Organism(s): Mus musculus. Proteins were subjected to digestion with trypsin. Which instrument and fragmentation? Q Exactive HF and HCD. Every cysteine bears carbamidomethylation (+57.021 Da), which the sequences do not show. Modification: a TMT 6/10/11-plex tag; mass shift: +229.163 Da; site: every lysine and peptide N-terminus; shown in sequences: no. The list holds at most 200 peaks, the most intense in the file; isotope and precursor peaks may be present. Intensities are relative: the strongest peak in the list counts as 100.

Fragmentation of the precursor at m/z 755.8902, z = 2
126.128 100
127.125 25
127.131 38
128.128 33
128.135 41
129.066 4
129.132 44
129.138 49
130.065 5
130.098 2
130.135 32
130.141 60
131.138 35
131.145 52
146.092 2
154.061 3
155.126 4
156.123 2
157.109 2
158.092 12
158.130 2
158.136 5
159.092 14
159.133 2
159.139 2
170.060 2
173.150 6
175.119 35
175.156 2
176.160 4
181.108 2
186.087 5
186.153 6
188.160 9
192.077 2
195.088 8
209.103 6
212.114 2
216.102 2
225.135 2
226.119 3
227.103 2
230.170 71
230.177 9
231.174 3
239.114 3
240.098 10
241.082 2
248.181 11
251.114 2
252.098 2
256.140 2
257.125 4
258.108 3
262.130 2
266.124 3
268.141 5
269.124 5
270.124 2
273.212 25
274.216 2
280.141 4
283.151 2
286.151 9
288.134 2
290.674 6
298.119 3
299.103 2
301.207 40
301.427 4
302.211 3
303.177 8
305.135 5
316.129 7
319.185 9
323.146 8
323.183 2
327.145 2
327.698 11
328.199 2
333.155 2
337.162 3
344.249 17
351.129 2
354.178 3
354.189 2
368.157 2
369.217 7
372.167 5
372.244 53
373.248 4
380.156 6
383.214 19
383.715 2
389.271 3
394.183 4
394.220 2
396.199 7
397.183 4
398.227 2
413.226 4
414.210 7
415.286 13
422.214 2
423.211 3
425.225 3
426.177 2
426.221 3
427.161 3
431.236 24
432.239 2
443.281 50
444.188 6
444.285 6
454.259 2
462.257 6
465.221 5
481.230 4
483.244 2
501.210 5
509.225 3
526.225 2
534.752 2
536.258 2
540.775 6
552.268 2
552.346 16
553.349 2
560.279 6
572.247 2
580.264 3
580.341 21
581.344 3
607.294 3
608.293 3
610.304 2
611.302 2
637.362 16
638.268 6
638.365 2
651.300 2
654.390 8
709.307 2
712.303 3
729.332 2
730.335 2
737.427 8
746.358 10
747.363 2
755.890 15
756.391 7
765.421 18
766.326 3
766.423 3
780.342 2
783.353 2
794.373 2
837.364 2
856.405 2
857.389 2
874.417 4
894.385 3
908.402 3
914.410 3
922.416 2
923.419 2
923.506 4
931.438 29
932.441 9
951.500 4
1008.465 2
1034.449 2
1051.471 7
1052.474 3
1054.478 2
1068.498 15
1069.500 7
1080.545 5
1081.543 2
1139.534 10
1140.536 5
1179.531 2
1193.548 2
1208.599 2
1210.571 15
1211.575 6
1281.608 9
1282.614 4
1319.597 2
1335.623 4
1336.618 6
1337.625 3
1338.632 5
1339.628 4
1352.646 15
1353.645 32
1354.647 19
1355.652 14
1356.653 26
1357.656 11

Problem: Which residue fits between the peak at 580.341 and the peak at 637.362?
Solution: Between the peaks lies a gap of 57.021, matching glycine (G), for which the residue mass is 57.021.

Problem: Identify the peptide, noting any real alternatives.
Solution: AAAHGQWEQQR
Match probability: 99%

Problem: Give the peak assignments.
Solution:
- 175.12: y1+
- 303.18: y2+
- 431.24: y3+
- 560.28: y4+
- 746.36: y5+
- 874.42: y6+
- 931.44: y7+
- 1068.50: y8+
- 534.75: y8++
- 1139.53: y9+
- 1210.57: y10+
- 301.21: b1+
- 372.24: b2+
- 443.28: b3+
- 580.34: b4+
- 637.36: b5+
- 319.19: b5++
- 765.42: b6+
- 383.21: b6++
- 951.50: b7+
- 1080.55: b8+
- 540.78: b8++
- 1208.60: b9+
- 157.11: y1-H2O+
- 158.09: y1-NH3+
- 286.15: y2-NH3+
- 413.23: y3-H2O+
- 414.21: y3-NH3+
- 729.33: y5-NH3+
- 856.41: y6-H2O+
- 857.39: y6-NH3+
- 914.41: y7-NH3+
- 1051.47: y8-NH3+
- 1193.55: y10-NH3+
- 273.21: a1+
- 344.25: a2+
- 415.29: a3+
- 552.35: a4+
- 737.43: a6+
- 923.51: a7+
- 755.89: parent++
- 181.11: internal AH-CO
- 186.09: internal GQ
- 195.09: internal HG
- 209.10: internal AH
- 240.10: internal EQ-H2O
- 257.13: internal QQ
- 258.11: internal EQ
- 266.12: internal AHG
- 280.14: internal AAH
- 288.13: internal WE-CO
- 298.12: internal WE-H2O
- 316.13: internal WE
- 323.15: internal HGQ
- 337.16: internal AAHG
- 372.17: internal GQW
- 394.18: internal AHGQ
- 426.18: internal QWE-H2O
- 444.19: internal QWE
- 501.21: internal GQWE
- 509.23: internal HGQW
- 572.25: internal QWEQ
- 159.09: immonium W
- 230.17: intact tag
- 126.13: reporter
- 127.13: reporter
- 127.13: reporter
- 128.13: reporter
- 128.14: reporter
- 129.13: reporter
- 129.14: reporter
- 130.14: reporter
- 130.14: reporter
- 131.14: reporter
- 131.15: reporter
- 231.17: intact tag isotope
- 274.22: a1+ isotope
- 302.21: b1+ isotope
- 373.25: b2+ isotope
- 383.72: b6++ isotope
- 432.24: y3+ isotope
- 444.29: b3+ isotope
- 553.35: a4+ isotope
- 581.34: b4+ isotope
- 638.37: b5+ isotope
- 730.34: y5-NH3+ isotope
- 747.36: y5+ isotope
- 756.39: parent++ isotope
- 766.42: b6+ isotope
- 932.44: y7+ isotope
- 1052.47: y8-NH3+ isotope
- 1069.50: y8+ isotope
- 1081.54: b8+ isotope
- 1140.54: y9+ isotope
- 1211.58: y10+ isotope

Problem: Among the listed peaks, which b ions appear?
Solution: b1, b2, b3, b4, b5, b6, b7, b8 and b9.

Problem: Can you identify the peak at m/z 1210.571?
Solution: You are looking at y10+ at m/z 1210.571, which corresponds to the last 10 residues (AAHGQWEQQR), charge 1+.